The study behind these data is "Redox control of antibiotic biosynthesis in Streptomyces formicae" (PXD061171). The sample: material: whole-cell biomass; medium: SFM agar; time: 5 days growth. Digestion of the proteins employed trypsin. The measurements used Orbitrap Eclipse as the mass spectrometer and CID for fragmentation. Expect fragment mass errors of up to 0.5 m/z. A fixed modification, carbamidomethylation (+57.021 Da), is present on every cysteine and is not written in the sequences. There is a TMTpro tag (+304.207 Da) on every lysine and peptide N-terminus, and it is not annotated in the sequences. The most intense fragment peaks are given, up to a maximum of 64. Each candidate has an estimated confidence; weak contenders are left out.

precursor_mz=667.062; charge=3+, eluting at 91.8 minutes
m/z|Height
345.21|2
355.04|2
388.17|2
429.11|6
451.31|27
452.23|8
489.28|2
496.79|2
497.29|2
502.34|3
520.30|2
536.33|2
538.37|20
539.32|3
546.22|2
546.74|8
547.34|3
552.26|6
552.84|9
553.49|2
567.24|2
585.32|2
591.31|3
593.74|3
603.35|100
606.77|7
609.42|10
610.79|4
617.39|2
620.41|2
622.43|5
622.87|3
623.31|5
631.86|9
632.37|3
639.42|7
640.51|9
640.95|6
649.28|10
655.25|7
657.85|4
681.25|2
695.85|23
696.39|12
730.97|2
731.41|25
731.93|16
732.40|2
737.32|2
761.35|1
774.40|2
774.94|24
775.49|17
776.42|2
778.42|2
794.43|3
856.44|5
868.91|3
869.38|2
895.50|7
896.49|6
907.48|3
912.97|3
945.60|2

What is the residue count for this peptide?
Number of residues: 14.

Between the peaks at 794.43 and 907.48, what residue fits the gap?
A residue mass of 113.08, that of leucine or isoleucine (L/I), matches the observed gap of 113.05.

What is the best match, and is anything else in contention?
VIVDDVFLGGAASK (high)

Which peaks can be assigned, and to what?
y1 at 451.31, y1 isotope at 452.23, y2 at 538.37, y2 isotope at 539.32, b8++ at 603.35, y3 at 609.42, b9++ at 631.86, b11++ at 695.85, b4 or b12++ at 731.41, b13++ at 774.94, y6 at 794.43, y7 at 907.48, b6 at 945.60

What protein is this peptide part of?
Putative chloramphenicol 3-O phosphotransferase (KY5_7944c, A0A291QN28), residues 85 to 98.

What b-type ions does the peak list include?
b6, b8, b9, b11 and b13.

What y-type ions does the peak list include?
y1, y2, y3, y6 and y7.

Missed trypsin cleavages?
It has none.